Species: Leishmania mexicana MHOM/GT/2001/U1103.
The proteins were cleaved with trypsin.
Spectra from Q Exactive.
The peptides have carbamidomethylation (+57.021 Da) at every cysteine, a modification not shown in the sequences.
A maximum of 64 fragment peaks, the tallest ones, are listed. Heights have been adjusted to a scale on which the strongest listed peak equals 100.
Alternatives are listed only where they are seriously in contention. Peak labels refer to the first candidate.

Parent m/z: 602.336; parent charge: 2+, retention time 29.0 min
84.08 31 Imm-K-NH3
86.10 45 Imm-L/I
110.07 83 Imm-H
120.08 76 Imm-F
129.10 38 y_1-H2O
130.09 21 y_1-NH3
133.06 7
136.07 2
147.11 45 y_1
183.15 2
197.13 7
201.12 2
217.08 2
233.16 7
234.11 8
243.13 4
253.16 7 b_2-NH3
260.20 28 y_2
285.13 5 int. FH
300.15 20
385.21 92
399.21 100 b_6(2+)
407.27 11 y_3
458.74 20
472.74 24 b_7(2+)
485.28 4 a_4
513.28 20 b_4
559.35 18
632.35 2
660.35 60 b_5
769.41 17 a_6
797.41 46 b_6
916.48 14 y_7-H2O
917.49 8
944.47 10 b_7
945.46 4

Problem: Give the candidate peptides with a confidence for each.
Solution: LRNEFHFLK (high, 99%)

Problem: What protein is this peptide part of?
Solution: NAD-specific glutamate dehydrogenase (LMXM_15_1010, E9AQA0), residues 752 to 760.